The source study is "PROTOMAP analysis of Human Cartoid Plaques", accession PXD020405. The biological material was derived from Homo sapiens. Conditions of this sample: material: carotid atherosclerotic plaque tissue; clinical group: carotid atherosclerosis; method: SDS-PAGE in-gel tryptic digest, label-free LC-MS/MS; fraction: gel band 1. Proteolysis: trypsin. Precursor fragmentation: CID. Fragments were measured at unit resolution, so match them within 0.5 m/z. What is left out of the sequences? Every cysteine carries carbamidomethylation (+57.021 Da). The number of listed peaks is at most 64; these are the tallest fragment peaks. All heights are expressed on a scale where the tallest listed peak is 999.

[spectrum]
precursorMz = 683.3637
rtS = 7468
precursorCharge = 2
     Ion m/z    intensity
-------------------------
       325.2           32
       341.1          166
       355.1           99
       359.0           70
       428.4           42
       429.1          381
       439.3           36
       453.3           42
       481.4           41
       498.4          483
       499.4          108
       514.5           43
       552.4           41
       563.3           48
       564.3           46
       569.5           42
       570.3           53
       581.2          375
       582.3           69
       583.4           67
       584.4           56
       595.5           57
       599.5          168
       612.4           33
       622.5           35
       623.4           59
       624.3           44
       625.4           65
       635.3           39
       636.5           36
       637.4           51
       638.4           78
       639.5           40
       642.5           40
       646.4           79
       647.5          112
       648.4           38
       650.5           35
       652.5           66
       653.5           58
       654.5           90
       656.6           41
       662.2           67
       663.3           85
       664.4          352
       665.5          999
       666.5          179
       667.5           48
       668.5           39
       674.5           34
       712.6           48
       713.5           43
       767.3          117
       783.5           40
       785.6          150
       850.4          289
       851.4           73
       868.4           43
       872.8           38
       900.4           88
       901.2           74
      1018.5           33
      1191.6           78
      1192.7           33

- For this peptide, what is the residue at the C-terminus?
  R, arginine.

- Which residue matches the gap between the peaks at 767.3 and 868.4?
  Gap of 101.1 observed, consistent with residue mass 101.0 for threonine (T).

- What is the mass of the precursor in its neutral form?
  1364.713 Da, the result of (m/z minus 1.00728) times 2.

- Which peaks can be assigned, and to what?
  b(3) at 453.3, y(4)-NH3 at 481.4, y(4) at 498.4, y(4) isotope at 499.4, b(4)-H2O at 563.3, b(4) at 581.2, y(5) at 599.5, b(5)-NH3 at 663.3, b(6) at 767.3, y(7) at 785.6, b(7)-H2O at 850.4, b(7) at 868.4, b(10) at 1191.6, b(10) isotope at 1192.7

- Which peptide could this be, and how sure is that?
  [Formyl]-FYNQVSTPLLR, probability 0.85 / other, probability 0.15

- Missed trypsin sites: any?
  No missed sites.